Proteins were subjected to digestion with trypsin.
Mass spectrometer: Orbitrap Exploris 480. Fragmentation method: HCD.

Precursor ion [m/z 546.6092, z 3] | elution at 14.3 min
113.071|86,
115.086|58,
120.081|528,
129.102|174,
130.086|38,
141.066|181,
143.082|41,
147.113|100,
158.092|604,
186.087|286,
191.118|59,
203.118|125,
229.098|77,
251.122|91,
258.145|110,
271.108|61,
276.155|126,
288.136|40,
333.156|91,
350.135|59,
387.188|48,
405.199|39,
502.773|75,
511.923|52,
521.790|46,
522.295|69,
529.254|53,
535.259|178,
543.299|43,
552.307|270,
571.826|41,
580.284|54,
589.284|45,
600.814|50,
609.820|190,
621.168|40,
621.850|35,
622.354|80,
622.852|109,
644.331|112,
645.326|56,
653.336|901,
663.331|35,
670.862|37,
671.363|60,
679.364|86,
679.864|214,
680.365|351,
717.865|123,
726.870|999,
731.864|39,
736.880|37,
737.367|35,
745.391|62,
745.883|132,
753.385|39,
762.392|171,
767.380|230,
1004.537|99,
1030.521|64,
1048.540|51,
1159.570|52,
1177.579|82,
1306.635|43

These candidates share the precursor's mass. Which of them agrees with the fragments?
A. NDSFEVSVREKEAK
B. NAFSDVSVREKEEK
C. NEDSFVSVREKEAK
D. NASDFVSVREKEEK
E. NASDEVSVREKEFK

B, NAFSDVSVREKEEK. b and y ion matches: 2 for A, 12 for B, 2 for C, 9 for D and 5 for E.

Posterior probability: 99%
Fragment assignments: 120.081 Imm-F, 129.102 y1-H2O, 130.086 y1-NH3, 147.113 y1, 158.092 a2, 186.087 b2, 258.145 y2-H2O, 276.155 y2, 333.156 b3, 350.135 int(FSD), 387.188 y3-H2O, 405.199 y3, 502.773 y8++, 543.299 y9-H2O++, 552.307 y9++, 600.814 y10-H2O++, 609.820 y10++, 644.331 y5-H2O, 653.336 y11++, 717.865 y12-H2O++, 726.870 y12++, 753.385 y13-H2O++, 762.392 y13++, 1004.537 y8